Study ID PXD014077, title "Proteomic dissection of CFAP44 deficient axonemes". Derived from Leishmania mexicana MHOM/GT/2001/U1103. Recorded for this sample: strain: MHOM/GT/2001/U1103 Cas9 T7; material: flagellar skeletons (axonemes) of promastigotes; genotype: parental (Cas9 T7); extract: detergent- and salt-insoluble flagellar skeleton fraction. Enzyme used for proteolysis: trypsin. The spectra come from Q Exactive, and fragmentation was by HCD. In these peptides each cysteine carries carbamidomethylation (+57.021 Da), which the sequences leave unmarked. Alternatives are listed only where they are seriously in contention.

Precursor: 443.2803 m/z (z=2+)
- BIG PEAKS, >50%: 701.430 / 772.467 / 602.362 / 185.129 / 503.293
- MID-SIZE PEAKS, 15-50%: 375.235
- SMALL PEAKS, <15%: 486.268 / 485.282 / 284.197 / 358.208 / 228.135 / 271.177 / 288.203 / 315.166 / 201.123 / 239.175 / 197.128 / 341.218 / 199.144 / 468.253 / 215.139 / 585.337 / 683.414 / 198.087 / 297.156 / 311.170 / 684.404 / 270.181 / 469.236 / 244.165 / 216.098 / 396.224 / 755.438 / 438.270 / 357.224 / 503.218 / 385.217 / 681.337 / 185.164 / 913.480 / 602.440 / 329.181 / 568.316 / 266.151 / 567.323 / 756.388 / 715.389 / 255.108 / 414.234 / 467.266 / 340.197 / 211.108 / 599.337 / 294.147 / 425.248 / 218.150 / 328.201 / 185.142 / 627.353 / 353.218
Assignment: IAVVQSLR
Estimated confidence: confident, 99%
Mass error: +1.9 ppm
Precursor neutral mass: 884.546 Da
Residues the ladder does not order: L7-R8
Fragment matches: 288.203 is y2, 375.235 is y3, 503.293 is y4, 602.362 is y5, 701.430 is y6, 772.467 is y7, 185.129 is b2, 284.197 is b3, 271.177 is y2-NH3, 357.224 is y3-H2O, 358.208 is y3-NH3, 485.282 is y4-H2O, 486.268 is y4-NH3, 585.337 is y5-NH3, 683.414 is y6-H2O, 684.404 is y6-NH3, 755.438 is y7-NH3, 198.087 is int(QS-H2O), 199.144 is int(VV), 201.123 is int(SL), 216.098 is int(QS), 228.135 is int(VQ), 270.181 is int(AVV), 297.156 is int(VQS-H2O), 311.170 is int(QSL-H2O), 315.166 is int(VQS), 329.181 is int(QSL), 414.234 is int(VVQS)